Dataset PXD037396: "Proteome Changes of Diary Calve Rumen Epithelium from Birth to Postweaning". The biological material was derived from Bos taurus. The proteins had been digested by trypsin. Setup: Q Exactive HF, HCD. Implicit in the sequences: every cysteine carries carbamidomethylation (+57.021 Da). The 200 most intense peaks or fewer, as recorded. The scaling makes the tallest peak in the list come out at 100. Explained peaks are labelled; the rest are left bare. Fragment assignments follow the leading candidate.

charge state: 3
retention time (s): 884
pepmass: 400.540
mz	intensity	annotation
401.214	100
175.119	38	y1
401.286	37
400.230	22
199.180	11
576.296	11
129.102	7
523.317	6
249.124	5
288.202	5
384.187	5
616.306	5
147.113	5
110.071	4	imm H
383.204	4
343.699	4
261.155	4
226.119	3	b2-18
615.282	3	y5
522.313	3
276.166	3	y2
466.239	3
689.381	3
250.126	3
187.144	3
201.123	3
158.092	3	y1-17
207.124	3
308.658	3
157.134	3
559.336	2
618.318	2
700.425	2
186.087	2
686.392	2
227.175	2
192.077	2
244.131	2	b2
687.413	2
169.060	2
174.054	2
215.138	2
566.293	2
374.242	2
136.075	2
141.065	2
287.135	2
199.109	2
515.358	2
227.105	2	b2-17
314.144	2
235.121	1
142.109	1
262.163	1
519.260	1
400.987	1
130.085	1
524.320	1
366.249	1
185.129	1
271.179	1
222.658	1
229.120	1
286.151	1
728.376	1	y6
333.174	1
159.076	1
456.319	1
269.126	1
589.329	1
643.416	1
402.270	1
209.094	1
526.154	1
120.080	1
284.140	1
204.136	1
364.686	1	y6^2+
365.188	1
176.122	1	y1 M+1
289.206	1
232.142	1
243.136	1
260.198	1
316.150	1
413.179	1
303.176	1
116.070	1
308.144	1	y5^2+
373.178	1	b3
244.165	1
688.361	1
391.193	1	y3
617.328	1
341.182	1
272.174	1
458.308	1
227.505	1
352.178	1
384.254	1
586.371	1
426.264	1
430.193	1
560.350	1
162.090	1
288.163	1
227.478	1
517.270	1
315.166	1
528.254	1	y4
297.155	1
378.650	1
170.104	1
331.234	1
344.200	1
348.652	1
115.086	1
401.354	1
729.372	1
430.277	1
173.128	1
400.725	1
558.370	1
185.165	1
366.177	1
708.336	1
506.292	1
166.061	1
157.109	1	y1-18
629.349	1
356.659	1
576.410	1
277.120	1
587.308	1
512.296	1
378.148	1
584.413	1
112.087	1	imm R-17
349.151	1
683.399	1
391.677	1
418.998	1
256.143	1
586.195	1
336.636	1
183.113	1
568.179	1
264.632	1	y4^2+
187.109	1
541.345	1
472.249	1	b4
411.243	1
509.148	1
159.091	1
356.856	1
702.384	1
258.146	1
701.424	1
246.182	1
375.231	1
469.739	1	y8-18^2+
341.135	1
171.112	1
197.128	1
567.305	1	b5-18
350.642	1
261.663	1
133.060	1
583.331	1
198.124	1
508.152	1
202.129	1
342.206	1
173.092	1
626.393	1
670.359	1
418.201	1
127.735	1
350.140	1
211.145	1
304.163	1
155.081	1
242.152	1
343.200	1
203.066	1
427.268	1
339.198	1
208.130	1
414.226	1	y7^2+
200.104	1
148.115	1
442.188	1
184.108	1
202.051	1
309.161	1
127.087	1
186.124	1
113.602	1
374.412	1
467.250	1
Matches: {"DKEVISHDTR": "highly likely"}
Mods: none | Intensity explained: 15% | Backbone bonds with an ion: 8 of 9 | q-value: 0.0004 | From protein: NADH-cytochrome b5 reductase 3 (CYB5R3, P07514) | Residues: 49-58 | Protein's organism: Bos taurus | Termini: one end was not made by the enzyme | Residues whose order the peaks leave open: D1-K2